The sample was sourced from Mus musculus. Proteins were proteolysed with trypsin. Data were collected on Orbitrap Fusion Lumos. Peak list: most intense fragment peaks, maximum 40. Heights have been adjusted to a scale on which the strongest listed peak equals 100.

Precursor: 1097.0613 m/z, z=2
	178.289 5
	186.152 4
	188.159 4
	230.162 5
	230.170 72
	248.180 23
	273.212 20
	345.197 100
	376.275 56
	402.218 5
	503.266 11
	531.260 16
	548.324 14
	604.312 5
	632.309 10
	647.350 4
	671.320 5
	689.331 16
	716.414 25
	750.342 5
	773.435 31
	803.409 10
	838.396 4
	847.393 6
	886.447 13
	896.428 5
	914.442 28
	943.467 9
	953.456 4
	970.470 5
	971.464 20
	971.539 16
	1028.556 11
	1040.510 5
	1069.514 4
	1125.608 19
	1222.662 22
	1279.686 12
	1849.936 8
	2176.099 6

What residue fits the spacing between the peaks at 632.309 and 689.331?
Difference 57.022, in line with glycine (G) (residue mass 57.021).

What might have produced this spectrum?
#1 [TMT6plex]-N[Deamidated]GETGPQGPPGPTGPAGDK[TMT6plex] (near certain)

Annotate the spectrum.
[(230.170, "whole tag"), (345.197, "b_1"), (376.275, "y_1"), (402.218, "b_2"), (503.266, "a_3"), (531.260, "b_3"), (548.324, "y_3"), (604.312, "a_4"), (632.309, "b_4"), (671.320, "b_5-H2O"), (689.331, "b_5"), (716.414, "y_5"), (773.435, "y_6"), (886.447, "a_7"), (896.428, "b_7-H2O"), (914.442, "b_7"), (943.467, "a_8"), (953.456, "b_8-H2O"), (971.464, "b_8"), (971.539, "y_8"), (1028.556, "y_9"), (1125.608, "y_10"), (1222.662, "y_11"), (1279.686, "y_12")]